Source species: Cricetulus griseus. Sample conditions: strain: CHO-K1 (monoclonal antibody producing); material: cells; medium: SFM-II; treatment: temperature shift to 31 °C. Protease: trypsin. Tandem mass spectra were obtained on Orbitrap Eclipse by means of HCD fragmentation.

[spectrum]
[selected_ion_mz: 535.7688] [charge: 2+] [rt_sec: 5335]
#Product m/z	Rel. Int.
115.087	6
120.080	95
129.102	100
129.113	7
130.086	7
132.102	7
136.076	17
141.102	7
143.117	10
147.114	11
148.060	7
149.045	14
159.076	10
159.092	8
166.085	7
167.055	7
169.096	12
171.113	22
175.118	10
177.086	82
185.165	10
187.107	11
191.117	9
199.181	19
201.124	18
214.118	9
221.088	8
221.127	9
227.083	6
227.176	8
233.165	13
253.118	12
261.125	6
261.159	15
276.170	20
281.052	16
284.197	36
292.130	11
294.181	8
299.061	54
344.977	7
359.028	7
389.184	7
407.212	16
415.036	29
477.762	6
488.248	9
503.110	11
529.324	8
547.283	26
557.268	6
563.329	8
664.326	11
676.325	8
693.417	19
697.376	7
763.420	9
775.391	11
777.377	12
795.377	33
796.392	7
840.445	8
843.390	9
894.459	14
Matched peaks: 177.086 y2, 664.326 y7, 276.170 b2, 407.212 b3, 795.377 b7, 894.459 b8, 159.076 y2-H2O, 777.377 b7-H2O, 389.184 b7-H2O(2+), 292.130 int(SFG), 488.248 int(PSFGV), 120.080 imm(F)
Peptide: FKMPSFGVSA (very low, 30%)